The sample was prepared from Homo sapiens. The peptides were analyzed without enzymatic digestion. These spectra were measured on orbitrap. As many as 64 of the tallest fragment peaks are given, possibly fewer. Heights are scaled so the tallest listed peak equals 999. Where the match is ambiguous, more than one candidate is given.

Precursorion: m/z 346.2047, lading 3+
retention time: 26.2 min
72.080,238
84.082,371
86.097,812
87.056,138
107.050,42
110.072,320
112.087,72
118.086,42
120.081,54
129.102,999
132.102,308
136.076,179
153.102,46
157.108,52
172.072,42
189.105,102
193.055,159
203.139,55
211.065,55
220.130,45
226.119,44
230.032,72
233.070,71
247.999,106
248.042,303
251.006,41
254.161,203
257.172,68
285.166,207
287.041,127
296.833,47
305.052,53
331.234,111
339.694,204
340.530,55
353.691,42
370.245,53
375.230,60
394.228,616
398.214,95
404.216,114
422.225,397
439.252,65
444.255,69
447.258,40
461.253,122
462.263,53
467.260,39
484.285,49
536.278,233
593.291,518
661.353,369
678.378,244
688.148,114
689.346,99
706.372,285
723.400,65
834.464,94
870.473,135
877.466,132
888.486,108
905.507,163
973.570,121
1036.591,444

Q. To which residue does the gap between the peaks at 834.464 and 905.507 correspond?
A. Difference 71.043, in line with alanine (A) (residue mass 71.037).

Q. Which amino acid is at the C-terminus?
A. L/I, leucine or isoleucine.

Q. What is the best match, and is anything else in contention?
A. RQHNGLKAL
Probability: 0.99

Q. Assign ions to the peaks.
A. 84.08 Imm-K-NH3, 86.10 Imm-L/I, 87.06 Imm-N, 110.07 Imm-H, 112.09 Imm-R-NH3, 132.10 y1, 172.07 int(NG), 203.14 y2, 257.17 a2, 285.17 b2, 331.23 y3, 340.53 precursor-NH3+++, 353.69 b6++, 370.25 int(GLKA), 394.23 a3, 404.22 b3-H2O, 422.23 b3, 444.26 b8-H2O++, 593.29 b5, 678.38 a6, 689.35 b6-NH3, 706.37 b6, 834.46 b7, 888.49 b8-NH3, 905.51 b8

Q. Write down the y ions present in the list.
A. y1, y2 and y3.

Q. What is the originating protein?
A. E3 ubiquitin-protein ligase UBR1 (UBR1, Q8IWV7), residues 1350 to 1358.